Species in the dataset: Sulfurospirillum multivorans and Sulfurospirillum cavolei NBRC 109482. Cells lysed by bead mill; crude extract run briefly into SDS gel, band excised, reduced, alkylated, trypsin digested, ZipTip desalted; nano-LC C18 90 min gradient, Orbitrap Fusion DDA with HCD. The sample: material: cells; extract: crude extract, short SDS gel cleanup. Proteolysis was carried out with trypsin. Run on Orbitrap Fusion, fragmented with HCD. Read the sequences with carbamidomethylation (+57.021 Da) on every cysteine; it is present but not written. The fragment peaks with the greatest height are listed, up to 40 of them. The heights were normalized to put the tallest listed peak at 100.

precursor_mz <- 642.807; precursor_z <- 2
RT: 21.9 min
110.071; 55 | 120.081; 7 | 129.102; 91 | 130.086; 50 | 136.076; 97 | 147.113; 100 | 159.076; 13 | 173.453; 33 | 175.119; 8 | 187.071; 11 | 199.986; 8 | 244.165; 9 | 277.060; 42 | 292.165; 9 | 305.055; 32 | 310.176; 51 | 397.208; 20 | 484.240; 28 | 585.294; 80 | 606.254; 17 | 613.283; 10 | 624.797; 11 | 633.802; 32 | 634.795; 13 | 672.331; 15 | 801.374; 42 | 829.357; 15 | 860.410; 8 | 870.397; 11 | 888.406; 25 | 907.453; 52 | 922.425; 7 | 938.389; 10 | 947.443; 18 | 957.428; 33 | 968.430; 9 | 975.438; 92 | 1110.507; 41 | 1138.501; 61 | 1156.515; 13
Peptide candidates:
1) N[Deamidated]ALRSEESSYK (confidence 0.99)
Modifications: deamidation on N1; Calculated monoisotopic mass: 1283.5994 Da; Share of listed intensity explained: 75%; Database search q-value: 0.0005; From protein: Ferritin-like protein (SMUL_1029, A0AA86DZ25); Organism: Sulfurospirillum multivorans; Precursor neutral mass: 1283.599 Da
Assignments:
m/z 147.113: y1
m/z 136.076: Imm-Y
m/z 975.438: b9
m/z 129.102: y1-H2O
m/z 585.294: y10 2+
m/z 1138.501: b10
m/z 310.176: y2
m/z 130.086: y1-NH3
m/z 801.374: b7
m/z 1110.507: a10
m/z 957.428: b9-H2O
m/z 633.802: parent-H2O 2+
m/z 484.240: y4
m/z 888.406: b8
m/z 397.208: y3
m/z 947.443: a9
m/z 829.357: y7
m/z 672.331: b6
m/z 159.076: a2
m/z 187.071: b2
m/z 870.397: b8-H2O
m/z 613.283: y5
m/z 292.165: y2-H2O
m/z 968.430: y8-NH3
m/z 860.410: a8